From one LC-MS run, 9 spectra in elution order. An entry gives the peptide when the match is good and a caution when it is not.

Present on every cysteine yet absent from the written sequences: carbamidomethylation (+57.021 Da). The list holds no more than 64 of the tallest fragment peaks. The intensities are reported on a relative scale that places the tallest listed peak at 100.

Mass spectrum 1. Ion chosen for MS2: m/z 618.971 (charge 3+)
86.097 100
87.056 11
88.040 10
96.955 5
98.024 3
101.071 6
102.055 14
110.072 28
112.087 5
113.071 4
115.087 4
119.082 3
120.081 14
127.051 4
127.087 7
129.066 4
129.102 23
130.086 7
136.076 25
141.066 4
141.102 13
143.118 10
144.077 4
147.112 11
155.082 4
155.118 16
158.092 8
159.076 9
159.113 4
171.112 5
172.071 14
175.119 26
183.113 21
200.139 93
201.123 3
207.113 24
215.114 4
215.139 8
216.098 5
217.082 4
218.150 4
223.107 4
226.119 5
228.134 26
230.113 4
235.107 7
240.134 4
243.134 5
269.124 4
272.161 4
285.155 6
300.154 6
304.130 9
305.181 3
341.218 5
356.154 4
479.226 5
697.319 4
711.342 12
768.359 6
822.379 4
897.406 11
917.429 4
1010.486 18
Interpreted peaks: 86.097: imm. L/I, 110.072: imm. H, 175.119: y1, 207.113: a2, 120.081: imm. F, 87.056: imm. N, 304.130: b3-H2O, 158.092: y1-NH3, 235.107: b2, 101.071: imm. Q, 112.087: imm. R-NH3, 269.124: int PGN
Rank 1: SFSVPGNHLGQQSHGFR 60% or other 40%
Precursor neutral mass: 1853.891 Da

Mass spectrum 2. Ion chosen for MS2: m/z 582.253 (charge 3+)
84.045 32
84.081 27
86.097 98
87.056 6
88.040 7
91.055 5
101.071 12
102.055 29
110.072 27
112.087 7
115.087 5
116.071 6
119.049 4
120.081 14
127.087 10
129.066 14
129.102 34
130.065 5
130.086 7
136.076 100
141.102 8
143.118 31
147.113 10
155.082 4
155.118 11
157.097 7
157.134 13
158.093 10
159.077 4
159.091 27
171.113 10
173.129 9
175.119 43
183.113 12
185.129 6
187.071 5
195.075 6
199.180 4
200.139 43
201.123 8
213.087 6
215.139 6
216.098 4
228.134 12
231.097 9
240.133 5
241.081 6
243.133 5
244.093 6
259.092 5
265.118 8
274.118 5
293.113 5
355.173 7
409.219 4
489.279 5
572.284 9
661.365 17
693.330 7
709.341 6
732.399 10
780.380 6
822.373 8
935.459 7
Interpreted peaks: 136.076: imm. Y, 175.119: y1, 84.045: imm. E-H2O, 102.055: a1, 110.072: imm. H, 158.093: y1-NH3, 572.284: y4, 231.097: a2, 355.173: y5 2+, 112.087: imm. R-NH3, 241.081: b2-H2O, 780.380: y6, 709.341: y5, 259.092: b2, 409.219: y3
Rank 1: EEYEGVEEAHYAYR 90%
Monoisotopic mass: 1743.7376 Da
Precursor neutral mass: 1743.737 Da
Residues whose order the peaks leave open: Y3-E8, A12-Y13
Likely co-fragmented peptide: GADWATASGAVR (2+, m/z 581.29): 129.066: b2, 244.093: b3, 489.279: y5, 661.365: y7, 732.399: y8

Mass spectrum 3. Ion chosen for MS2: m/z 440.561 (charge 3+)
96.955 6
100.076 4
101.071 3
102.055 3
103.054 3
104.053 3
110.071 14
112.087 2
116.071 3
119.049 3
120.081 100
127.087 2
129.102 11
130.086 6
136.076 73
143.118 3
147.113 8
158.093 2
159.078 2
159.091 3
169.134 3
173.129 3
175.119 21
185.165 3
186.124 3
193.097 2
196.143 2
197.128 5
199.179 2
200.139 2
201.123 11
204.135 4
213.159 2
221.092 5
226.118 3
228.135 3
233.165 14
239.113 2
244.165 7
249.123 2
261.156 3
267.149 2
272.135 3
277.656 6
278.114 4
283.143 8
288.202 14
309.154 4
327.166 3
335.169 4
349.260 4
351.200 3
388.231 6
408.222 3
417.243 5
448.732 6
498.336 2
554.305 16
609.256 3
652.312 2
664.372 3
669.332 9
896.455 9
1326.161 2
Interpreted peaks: 120.081: imm. F, 136.076: imm. Y, 175.119: y1, 554.305: y4, 110.071: imm. H, 288.202: y2, 233.165: a2, 896.455: y8, 669.332: y5, 448.732: y8 2+, 277.656: y4 2+, 221.092: int YG, 417.243: y3, 335.169: y5 2+, 278.114: int YGG, 228.135: int GGL, 102.055: imm. E, 261.156: b2, 112.087: imm. R-NH3, 193.097: int YG-CO, 158.093: y1-NH3, 652.312: y5-NH3
Rank 1: IFYGGLDHELR 99%
Monoisotopic mass: 1318.6670 Da
Precursor neutral mass: 1318.661 Da
Residues whose order the peaks leave open: I1-F2, G4-L6

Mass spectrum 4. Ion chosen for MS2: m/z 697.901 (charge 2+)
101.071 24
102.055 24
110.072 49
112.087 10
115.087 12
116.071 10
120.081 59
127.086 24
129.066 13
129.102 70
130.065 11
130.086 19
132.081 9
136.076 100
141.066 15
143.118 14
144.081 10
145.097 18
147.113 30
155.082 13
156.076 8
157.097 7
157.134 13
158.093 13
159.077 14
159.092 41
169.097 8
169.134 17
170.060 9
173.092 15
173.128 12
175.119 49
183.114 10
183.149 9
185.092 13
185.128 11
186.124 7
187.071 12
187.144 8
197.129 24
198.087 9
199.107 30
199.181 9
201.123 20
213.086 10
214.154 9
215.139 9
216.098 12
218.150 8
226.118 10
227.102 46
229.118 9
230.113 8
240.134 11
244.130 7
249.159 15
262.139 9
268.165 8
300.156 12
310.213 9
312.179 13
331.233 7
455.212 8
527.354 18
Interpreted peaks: 129.102: y1-H2O, 147.113: y1, 102.055: imm. E, 201.123: b2, 130.086: y1-NH3, 527.354: y5, 173.128: a2, 183.114: b2-H2O, 218.150: y2, 331.233: y3
Rank 1: LSPELDAAAPVLAK 90%
Monoisotopic mass: 1393.7817 Da
Precursor neutral mass: 1393.787 Da
Residues whose order the peaks leave open: L1-S2, P3-A9, P10-V11

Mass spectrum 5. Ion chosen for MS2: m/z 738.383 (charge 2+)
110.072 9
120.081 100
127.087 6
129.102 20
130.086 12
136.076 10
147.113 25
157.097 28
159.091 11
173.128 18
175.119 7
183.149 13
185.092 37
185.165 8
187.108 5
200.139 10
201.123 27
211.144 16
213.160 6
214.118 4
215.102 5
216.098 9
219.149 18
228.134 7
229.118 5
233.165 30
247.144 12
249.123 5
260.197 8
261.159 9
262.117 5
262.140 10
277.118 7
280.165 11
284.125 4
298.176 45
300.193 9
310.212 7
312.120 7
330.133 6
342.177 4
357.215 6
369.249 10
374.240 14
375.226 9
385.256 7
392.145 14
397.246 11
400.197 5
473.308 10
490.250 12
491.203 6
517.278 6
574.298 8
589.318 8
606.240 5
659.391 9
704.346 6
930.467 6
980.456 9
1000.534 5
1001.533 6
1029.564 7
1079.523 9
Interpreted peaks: 120.081: imm. F, 298.176: b3, 185.092: b2, 157.097: a2, 201.123: int DL-CO, 147.113: y1, 129.102: y1-H2O, 219.149: int VF-CO, 211.144: int PL, 392.145: int FED, 183.149: int PL-CO, 490.250: y4, 247.144: int VF, 130.086: y1-NH3, 280.165: b3-H2O, 397.246: b4, 262.140: y2, 369.249: a4, 1079.523: y9, 375.226: y3, 980.456: y8, 185.165: int LV-CO, 589.318: y5, 277.118: int FE, 310.212: int PLV, 357.215: y3-H2O, 213.160: int LV, 704.346: y6, 187.108: int DV-CO, 229.118: int DL, 215.102: int DV, 249.123: int FE-CO
Rank 1: SPLVVFEDVDLDK 95%
Monoisotopic mass: 1474.7555 Da
Precursor neutral mass: 1474.751 Da
Residues whose order the peaks leave open: S1-P2, F6-E7

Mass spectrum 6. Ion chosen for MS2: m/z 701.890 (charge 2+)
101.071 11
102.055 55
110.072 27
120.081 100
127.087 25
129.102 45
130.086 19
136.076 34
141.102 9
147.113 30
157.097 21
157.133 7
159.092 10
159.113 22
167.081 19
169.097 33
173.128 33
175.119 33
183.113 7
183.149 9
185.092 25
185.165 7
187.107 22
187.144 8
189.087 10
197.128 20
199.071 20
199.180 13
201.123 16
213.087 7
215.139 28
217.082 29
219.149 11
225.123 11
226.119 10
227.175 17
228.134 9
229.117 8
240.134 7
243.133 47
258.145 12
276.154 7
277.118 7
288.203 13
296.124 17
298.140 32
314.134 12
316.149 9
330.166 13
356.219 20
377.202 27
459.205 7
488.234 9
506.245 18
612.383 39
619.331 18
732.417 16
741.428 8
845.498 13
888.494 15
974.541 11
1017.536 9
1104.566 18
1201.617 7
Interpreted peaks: 102.055: imm. E, 129.102: y1-H2O, 169.097: b2-H2O, 298.140: b3-H2O, 147.113: y1, 377.202: y3, 159.113: a2, 187.107: b2, 356.219: int LEL, 130.086: y1-NH3, 619.331: y5, 506.245: y4, 732.417: y6, 330.166: int SEL, 845.498: y7, 258.145: y2-H2O, 974.541: y8, 316.149: b3, 488.234: y4-H2O, 276.154: y2, 459.205: int SELE
Rank 1: VSELELLLETEK 99%
Monoisotopic mass: 1401.7603 Da
Precursor neutral mass: 1401.765 Da
Residues whose order the peaks leave open: V1-S2
Likely co-fragmented peptide: SLPSEFEPINLR (2+, m/z 701.37): 175.119: y1, 201.123: b2, 288.203: y2, 612.383: y5, 741.428: y6, 888.494: y7, 1017.536: y8, 1104.566: y9, 1201.617: y10

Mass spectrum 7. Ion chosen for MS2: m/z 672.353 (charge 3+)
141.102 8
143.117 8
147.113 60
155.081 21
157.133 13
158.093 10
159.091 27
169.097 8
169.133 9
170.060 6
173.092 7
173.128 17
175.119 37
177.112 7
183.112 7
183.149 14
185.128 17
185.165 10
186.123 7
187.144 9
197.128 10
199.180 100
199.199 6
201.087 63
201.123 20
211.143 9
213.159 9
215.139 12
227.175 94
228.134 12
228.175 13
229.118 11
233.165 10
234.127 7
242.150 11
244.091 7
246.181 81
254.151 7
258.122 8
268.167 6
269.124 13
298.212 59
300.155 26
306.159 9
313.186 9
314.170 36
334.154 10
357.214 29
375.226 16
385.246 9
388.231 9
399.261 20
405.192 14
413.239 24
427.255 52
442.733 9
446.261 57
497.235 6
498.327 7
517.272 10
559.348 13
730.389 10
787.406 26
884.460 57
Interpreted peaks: 884.460: y8, 175.119: y1, 159.091: imm. W, 787.406: y7, 405.192: b3, 158.093: y1-NH3, 517.272: y4, 730.389: y6, 334.154: b2, 388.231: y3, 306.159: a2, 442.733: y8 2+
Rank 1: WFALQAVSDIPGNVENVR 90%
Monoisotopic mass: 2014.0272 Da
Precursor neutral mass: 2014.037 Da
Residues whose order the peaks leave open: W1-F2, L4-I10, N13-V14, N16-V17

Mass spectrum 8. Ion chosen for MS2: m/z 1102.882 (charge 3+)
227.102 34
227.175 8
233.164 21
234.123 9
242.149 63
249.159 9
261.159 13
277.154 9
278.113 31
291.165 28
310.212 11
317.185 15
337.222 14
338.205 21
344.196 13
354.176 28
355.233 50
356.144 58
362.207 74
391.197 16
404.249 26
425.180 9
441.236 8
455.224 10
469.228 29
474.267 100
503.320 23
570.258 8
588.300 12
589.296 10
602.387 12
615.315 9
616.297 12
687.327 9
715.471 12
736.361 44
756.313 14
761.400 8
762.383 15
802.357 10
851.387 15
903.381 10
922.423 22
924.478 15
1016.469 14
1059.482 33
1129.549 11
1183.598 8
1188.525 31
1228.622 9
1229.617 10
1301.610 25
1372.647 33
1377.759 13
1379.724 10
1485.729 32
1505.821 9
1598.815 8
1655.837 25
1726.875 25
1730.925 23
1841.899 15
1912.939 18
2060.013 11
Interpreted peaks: 474.267: y4, 242.149: b2, 356.144: int PEE, 355.233: b3, 736.361: y6, 227.102: int PE, 1059.482: y9, 1372.647: y12, 1485.729: y13, 278.113: int YN, 1188.525: y10, 469.228: int PEEL, 1726.875: y16, 1301.610: y11, 1655.837: y15, 922.423: y8, 233.164: int LF-CO, 338.205: b3-NH3, 1912.939: y18, 391.197: int IYN, 762.383: b6-NH3, 851.387: y7, 1841.899: y17, 337.222: b3-H2O, 261.159: int LF, 616.297: int PEELF, 2060.013: y19, 589.296: y5, 1229.617: b10-H2O, 425.180: int YNF, 615.315: b5-NH3, 1228.622: b22 2+, 277.154: int IY, 249.159: int IY-CO, 227.175: int LI, 761.400: b6-H2O, 1598.815: y14
Rank 1: QLIYNFPEELFADAGILAIEHADFDGIER 99%
Monoisotopic mass: 3305.6245 Da
Precursor neutral mass: 3305.624 Da
Residues whose order the peaks leave open: Q1-L2, Y4-L10, G26-R29
Likely co-fragmented peptide: TIFLPQQTDADFILVVLSGK (2+, m/z 1103.11): 291.165: y3, 362.207: b3, 404.249: y4, 503.320: y5, 602.387: y6, 715.471: y7, 1377.759: y13, 1505.821: y14, 1730.925: y16

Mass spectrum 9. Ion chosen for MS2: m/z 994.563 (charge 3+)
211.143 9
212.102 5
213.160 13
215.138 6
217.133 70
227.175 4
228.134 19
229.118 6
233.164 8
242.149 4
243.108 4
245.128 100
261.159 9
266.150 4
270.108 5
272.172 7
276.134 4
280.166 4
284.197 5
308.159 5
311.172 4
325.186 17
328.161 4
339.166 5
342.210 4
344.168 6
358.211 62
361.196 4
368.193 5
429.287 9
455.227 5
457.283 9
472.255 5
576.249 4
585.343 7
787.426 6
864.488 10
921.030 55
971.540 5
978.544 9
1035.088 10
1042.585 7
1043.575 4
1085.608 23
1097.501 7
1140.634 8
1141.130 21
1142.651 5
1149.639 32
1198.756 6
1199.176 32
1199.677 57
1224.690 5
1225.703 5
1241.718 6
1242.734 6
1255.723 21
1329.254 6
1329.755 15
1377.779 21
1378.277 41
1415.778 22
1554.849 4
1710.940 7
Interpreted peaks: 358.211: int LPF, 1199.677: y21 2+ 13C, 921.030: b16 2+, 1378.277: y24 2+ 13C, 1199.176: y21 2+, 1149.639: y20 2+, 1085.608: y19 2+, 1377.779: y24 2+, 1255.723: y22 2+, 1141.130: y20-NH3 2+, 228.134: b2, 325.186: b3, 1329.755: y23 2+ 13C, 864.488: y15 2+, 1035.088: y18 2+, 457.283: int PFLV, 978.544: y17 2+, 1140.634: y20-H2O 2+, 1710.940: y15-NH3, 585.343: b5, 1042.585: y9, 787.426: y6, 344.168: y2-NH3, 1329.254: y23 2+, 308.159: b3-NH3, 472.255: b4, 284.197: int IGI, 455.227: b4-NH3, 971.540: y8, 361.196: y2, 328.161: int VNN, 242.149: int VAA
Rank 1: NLPFLVQTLDIGIRPYVAALVNNVWR 99%
Monoisotopic mass: 2980.6651 Da
Precursor neutral mass: 2980.667 Da
Residues whose order the peaks leave open: N1-L2, D10-I11, G12-Y16, A19-L20, V21-V24, W25-R26

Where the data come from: The digesting enzyme was trypsin. The technique used to fragment the peptides was HCD.